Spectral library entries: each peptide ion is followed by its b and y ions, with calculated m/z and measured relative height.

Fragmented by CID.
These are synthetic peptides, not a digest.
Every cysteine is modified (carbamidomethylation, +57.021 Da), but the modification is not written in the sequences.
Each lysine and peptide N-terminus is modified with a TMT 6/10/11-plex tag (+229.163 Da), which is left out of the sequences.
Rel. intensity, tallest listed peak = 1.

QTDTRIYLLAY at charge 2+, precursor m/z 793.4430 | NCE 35
358.2288 / 0.06 "b1"
416.2297 / 0.03 "b5++"
459.2765 / 0.04 "b2"
472.7718 / 0.01 "b6++"
506.7949 / 0.01 "y8++"
554.3034 / 0.10 "b7++"
574.3034 / 0.95 "b3"
610.8455 / 0.19 "b8++"
667.3875 / 0.55 "b9++"
675.3511 / 0.01 "b4"
702.9061 / 0.53 "b10++"
831.4522 / 0.06 "b5"
911.5349 / 0.01 "y7"
944.5363 / 0.01 "b6"
1012.5826 / 1.00 "y8"
1107.5996 / 0.02 "b7"
1127.6095 / 0.02 "y9"
1220.6836 / 0.04 "b8"
1228.6572 / 0.06 "y10"
1333.7677 / 0.03 "b9"

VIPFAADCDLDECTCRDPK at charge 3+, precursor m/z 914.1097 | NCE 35
329.2386 / 0.10 "b1"
376.2757 / 0.05 "y1"
442.3227 / 0.18 "b2"
473.3285 / 0.61 "y2"
583.2864 / 0.04 "y7++"
588.3555 / 0.02 "y3"
647.8077 / 0.24 "y8++"
686.4438 / 0.04 "b4"
705.3212 / 0.02 "y9++"
744.4565 / 0.01 "y4"
757.4810 / 0.05 "b5"
761.8632 / 0.19 "y10++"
819.3766 / 0.02 "y11++"
828.5181 / 0.04 "b6"
899.3920 / 0.10 "y12++"
904.4872 / 0.02 "y5"
943.5450 / 0.12 "b7"
956.9055 / 0.02 "y13++"
992.4240 / 0.03 "y14++"
1005.5349 / 0.04 "y6"
1027.9426 / 0.04 "y15++"
1076.9868 / 0.02 "b16++"
1101.4768 / 0.03 "y16++"
1103.5757 / 0.01 "b8"
1134.5002 / 1.00 "b17++"
1150.0032 / 0.49 "y17++"
1165.5656 / 0.02 "y7"
1206.5452 / 0.12 "y18++"
1218.6027 / 0.10 "b9"
1294.6082 / 0.08 "y8"
1331.6866 / 0.01 "b10"
1446.7136 / 0.10 "b11"
1522.7191 / 0.02 "y10"
1575.7562 / 0.02 "b12"

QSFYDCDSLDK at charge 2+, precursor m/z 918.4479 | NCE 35
358.2288 / 0.14 "b1"
376.2757 / 0.66 "y1"
445.2608 / 0.10 "b2"
491.3027 / 0.10 "y2"
592.3292 / 0.16 "b3"
604.3867 / 0.05 "y3"
691.4188 / 0.89 "y4"
755.3926 / 0.15 "b4"
806.4457 / 0.06 "y5"
870.4195 / 1.00 "b5"
966.4764 / 0.66 "y6"
1030.4502 / 0.05 "b6"
1081.5033 / 0.20 "y7"
1145.4771 / 0.87 "b7"
1232.5092 / 0.05 "b8"
1244.5667 / 0.19 "y8"
1345.5931 / 0.04 "b9"
1391.6350 / 0.10 "y9"
1460.6201 / 0.67 "b10"
1478.6671 / 0.29 "y10"